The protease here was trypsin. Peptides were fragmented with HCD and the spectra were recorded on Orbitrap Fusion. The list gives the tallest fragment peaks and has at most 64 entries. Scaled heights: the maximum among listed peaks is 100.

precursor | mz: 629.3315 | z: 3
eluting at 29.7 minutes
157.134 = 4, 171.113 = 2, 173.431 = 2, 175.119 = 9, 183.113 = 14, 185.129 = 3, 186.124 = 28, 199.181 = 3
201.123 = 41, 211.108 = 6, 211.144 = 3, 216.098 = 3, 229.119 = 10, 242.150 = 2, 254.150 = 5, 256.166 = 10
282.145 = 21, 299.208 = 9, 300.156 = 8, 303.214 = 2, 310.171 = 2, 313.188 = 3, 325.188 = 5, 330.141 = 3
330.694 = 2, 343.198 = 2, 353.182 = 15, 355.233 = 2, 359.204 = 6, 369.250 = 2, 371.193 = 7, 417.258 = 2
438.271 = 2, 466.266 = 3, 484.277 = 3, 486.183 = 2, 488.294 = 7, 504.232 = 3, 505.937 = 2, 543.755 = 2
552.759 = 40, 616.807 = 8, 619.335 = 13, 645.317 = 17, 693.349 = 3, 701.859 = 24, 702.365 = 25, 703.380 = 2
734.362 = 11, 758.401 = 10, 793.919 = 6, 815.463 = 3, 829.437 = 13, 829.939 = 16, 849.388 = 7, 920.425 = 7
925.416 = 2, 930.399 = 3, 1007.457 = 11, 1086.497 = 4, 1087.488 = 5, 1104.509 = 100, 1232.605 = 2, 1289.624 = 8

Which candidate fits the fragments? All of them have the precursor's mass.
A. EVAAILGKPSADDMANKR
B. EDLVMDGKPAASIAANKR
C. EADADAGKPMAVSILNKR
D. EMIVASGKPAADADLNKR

A, that is, EVAAILGKPSADDMANKR. Counting the matched b and y ions gives 25 for A, 4 for B, 3 for C and 3 for D.

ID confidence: confident
Assignments: {"internal-AI-CO": 157.134, "internal-VA": 171.113, "y1": 175.119, "internal-AI": 185.129, "internal-GK": 186.124, "a2": 201.123, "b2-H2O": 211.108, "b2": 229.119, "internal-VAA": 242.150, "internal-AAI": 256.166, "b3-H2O": 282.145, "internal-LGK": 299.208, "b3": 300.156, "y2": 303.214, "y5 2+": 310.171, "internal-KPS": 313.188, "a4": 343.198, "b4-H2O": 353.182, "internal-VAAI": 355.233, "internal-AAIL": 369.250, "b4": 371.193, "y3": 417.258, "b5-H2O": 466.266, "b5": 484.277, "internal-PSADD": 486.183, "y4": 488.294, "y9 2+": 504.232, "y10-H2O 2+": 543.755, "y10 2+": 552.759, "y11 2+": 616.807, "y5": 619.335, "y12 2+": 645.317, "y13-NH3 2+": 693.349, "y13 2+": 701.859, "y13 2+ isotope": 702.365, "y6": 734.362, "y14 2+": 758.401, "y15 2+": 793.919, "y16 2+": 829.437, "y16 2+ isotope": 829.939, "y7": 849.388, "y8": 920.425, "y9": 1007.457, "y10-H2O": 1086.497, "y10-NH3": 1087.488, "y10": 1104.509, "y11": 1232.605, "y12": 1289.624}